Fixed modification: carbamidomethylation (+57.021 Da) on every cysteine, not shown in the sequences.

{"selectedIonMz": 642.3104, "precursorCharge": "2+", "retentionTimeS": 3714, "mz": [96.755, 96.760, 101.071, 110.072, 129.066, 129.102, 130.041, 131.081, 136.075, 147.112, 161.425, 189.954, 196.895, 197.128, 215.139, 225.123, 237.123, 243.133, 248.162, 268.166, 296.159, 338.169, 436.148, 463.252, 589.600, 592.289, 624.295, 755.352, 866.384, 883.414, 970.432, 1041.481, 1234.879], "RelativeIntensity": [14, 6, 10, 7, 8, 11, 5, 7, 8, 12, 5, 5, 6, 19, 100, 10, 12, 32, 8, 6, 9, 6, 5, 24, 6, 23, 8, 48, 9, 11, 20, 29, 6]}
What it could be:
1. EIASQYESGATK (very high, 99%)
Modifications: none; Monoisotopic mass: 1282.6041 Da; Precursor error: +1.7 ppm; Measured neutral mass: 1282.606 Da
Labelled peaks: 215.14 -> a2, 755.35 -> y7, 243.13 -> b2, 1041.48 -> y10, 463.25 -> y5, 592.29 -> y6, 970.43 -> y9, 147.11 -> y1, 883.41 -> y8, 129.10 -> y1-H2O, 101.07 -> immonium Q, 225.12 -> b2-H2O, 866.38 -> y8-NH3, 296.16 -> b3-H2O, 248.16 -> y2, 136.08 -> immonium Y, 129.07 -> internal-GA

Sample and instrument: organism=Trichoplax sp. H2. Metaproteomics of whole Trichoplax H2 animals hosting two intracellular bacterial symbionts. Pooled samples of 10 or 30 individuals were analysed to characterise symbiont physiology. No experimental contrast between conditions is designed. The sample was digested using trypsin. Mass spectrometer Q Exactive, fragmentation HCD.